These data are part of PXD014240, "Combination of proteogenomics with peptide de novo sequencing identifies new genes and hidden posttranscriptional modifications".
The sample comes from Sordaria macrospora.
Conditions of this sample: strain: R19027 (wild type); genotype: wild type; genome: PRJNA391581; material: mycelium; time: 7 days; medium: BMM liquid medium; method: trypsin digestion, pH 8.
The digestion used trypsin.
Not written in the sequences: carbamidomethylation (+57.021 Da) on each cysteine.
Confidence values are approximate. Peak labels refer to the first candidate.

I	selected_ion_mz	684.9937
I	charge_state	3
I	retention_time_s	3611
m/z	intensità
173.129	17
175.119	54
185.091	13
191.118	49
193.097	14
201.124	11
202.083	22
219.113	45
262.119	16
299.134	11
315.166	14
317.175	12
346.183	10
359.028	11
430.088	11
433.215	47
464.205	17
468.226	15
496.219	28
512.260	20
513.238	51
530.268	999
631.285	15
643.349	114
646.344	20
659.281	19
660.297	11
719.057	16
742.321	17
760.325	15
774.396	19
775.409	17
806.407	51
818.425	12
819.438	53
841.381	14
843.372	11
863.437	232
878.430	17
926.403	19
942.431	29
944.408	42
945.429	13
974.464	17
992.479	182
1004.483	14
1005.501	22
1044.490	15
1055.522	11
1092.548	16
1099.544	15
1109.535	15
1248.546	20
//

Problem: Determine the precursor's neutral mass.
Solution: M = (m/z − 1.00728) × 3 = 2051.959 Da.

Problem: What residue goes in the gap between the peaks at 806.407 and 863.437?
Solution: The gap comes to 57.030. The residue that fits is glycine (G), residue mass 57.021.

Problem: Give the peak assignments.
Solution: y1 (175.119), y3 (346.183), y4 (433.215), y5 (530.268), y6 (643.349), y7 (806.407), y8 (863.437), y9 (992.479), b2 (219.113), b5 (496.219), b6 (659.281), b7 (760.325), y5-H2O (512.260), y5-NH3 (513.238), y9-H2O (974.464), b7-H2O (742.321), b8-H2O (843.372), b9-H2O (944.408), a2 (191.118), a5 (468.226), a6 (631.285), internal TV-CO (173.129), internal PS (185.091), internal TV (201.124), internal SN (202.083), internal PSN (299.134)

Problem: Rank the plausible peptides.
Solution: FAGGYYTTTVEGYIPSNGR
Certainty: 99%

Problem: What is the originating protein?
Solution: Proline--tRNA ligase (SMACR_01158, A0A8S8ZFQ8), residues 237 to 255.

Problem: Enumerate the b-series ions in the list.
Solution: b2, b5, b6 and b7.

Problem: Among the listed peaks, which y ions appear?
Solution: y1, y3, y4, y5, y6, y7, y8 and y9.

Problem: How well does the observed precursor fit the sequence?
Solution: Error +0.2 ppm vs. calculated m/z 684.9936.